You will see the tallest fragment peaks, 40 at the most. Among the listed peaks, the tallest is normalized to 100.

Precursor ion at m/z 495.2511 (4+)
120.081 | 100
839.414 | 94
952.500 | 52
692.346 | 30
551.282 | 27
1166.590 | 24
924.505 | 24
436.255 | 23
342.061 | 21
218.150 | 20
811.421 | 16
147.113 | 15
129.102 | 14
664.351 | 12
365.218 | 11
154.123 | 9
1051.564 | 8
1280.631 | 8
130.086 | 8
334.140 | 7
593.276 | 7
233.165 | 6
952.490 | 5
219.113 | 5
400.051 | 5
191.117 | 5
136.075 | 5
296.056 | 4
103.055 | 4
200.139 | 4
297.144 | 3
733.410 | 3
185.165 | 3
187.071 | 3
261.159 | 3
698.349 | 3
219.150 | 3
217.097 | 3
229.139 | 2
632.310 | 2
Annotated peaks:
y1 +K: 147.113
y2 +A: 218.150
y3 +F: 365.218
y4 +A: 436.255
y5 +D: 551.282
y6 +F: 698.349
b5: 593.276
b5^2: 297.144
b6 +V: 692.346
b7 +F: 839.414
b8 +I: 952.500
b9 +V: 1051.564
b10 +D: 1166.590
b11 +N: 1280.631
y1-H2O: 129.102
y1-NH3: 130.086
y2-H2O: 200.139
b11-NH3^2: 632.310
a6: 664.351
a7: 811.421
a8: 924.505
int. DA: 187.071
int. AF-CO: 191.117
int. AF: 219.113
int. FI-CO: 233.165
int. FI: 261.159
int. FDA: 334.140
immonium F: 120.081
Top candidate: PSDRHVFIVDNFDAFAK
ID confidence: very strong, 99%
Modified residues: none; Molecular formula: C91H132N24O26; Calculated monoisotopic mass: 1976.9745 Da; Precursor error: +0.4 ppm; Bonds covered: 12 of 16; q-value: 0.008; Protein's organism: Danio rerio; Observed mass: 1976.975 Da

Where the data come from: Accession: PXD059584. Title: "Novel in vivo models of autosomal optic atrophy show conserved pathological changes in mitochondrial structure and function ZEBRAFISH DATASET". organism=Danio rerio. The sample: material: larval heads. Peptides were produced with trypsin as the protease. The spectra were recorded on Q Exactive. Multiply charged fragments may be listed at their singly charged m/z, since the data were charge-deconvoluted.